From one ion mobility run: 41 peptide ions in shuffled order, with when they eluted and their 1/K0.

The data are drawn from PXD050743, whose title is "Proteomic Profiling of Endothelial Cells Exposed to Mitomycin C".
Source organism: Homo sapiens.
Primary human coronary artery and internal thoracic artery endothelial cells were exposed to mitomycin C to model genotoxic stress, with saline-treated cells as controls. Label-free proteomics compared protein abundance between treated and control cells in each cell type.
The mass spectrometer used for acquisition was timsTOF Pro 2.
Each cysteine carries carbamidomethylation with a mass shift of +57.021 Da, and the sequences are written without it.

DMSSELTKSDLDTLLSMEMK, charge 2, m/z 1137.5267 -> 1/K0 1.233, RT 57.0 min
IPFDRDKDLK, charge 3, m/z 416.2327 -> 1/K0 0.701, RT 13.1 min
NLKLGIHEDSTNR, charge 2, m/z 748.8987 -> 1/K0 1.017, RT 13.3 min
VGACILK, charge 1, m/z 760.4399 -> 1/K0 1.078, RT 20.7 min
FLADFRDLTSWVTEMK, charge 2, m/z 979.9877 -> 1/K0 1.188, RT 61.2 min
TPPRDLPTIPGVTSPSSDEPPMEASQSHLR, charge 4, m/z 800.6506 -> 1/K0 0.998, RT 38.3 min
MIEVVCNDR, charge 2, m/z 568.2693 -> 1/K0 0.883, RT 17.6 min
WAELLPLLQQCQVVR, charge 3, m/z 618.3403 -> 1/K0 0.797, RT 59.0 min
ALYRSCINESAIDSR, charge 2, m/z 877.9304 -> 1/K0 1.125, RT 34.2 min
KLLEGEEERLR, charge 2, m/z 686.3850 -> 1/K0 0.997, RT 13.1 min
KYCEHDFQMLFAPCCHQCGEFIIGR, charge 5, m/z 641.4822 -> 1/K0 0.894, RT 46.2 min
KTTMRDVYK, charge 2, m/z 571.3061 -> 1/K0 0.893, RT 7.0 min
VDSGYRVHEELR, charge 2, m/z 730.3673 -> 1/K0 0.995, RT 10.7 min
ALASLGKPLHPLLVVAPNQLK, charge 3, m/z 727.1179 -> 1/K0 0.998, RT 45.4 min
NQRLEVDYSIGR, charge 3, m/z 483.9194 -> 1/K0 0.783, RT 21.3 min
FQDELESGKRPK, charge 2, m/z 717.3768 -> 1/K0 0.994, RT 9.2 min
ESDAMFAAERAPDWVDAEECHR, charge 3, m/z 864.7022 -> 1/K0 1.053, RT 35.0 min
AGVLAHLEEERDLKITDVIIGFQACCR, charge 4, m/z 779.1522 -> 1/K0 0.979, RT 53.6 min
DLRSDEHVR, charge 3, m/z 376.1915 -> 1/K0 0.695, RT 7.2 min
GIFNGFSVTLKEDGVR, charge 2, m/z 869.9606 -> 1/K0 1.133, RT 45.9 min
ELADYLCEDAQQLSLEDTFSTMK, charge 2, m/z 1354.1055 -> 1/K0 1.340, RT 57.1 min
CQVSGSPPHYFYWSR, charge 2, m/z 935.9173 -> 1/K0 1.123, RT 31.1 min
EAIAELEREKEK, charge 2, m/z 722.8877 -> 1/K0 1.010, RT 11.2 min
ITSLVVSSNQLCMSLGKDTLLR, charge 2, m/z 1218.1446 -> 1/K0 1.397, RT 52.1 min
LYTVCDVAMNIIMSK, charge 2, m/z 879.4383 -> 1/K0 1.092, RT 59.3 min
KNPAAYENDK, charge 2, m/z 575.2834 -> 1/K0 0.879, RT 6.1 min
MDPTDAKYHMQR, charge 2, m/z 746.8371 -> 1/K0 1.005, RT 10.3 min
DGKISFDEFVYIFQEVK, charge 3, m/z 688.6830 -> 1/K0 0.939, RT 61.5 min
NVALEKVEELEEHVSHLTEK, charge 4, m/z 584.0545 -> 1/K0 0.798, RT 47.3 min
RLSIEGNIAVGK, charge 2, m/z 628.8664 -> 1/K0 0.934, RT 22.5 min
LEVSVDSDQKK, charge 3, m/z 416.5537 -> 1/K0 0.731, RT 10.8 min
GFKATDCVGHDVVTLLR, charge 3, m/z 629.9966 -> 1/K0 0.861, RT 37.8 min
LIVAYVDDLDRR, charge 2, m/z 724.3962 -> 1/K0 1.049, RT 34.9 min
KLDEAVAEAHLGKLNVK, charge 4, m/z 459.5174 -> 1/K0 0.794, RT 23.2 min
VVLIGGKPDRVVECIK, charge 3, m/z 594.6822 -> 1/K0 0.891, RT 27.4 min
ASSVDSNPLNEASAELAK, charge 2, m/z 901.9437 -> 1/K0 1.104, RT 34.0 min
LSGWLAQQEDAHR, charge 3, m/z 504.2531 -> 1/K0 0.769, RT 20.6 min
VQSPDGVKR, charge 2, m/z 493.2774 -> 1/K0 0.831, RT 6.4 min
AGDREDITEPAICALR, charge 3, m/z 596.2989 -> 1/K0 0.872, RT 28.6 min
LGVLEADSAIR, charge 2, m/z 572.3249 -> 1/K0 0.878, RT 29.7 min
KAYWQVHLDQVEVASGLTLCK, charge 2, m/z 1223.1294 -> 1/K0 1.286, RT 46.4 min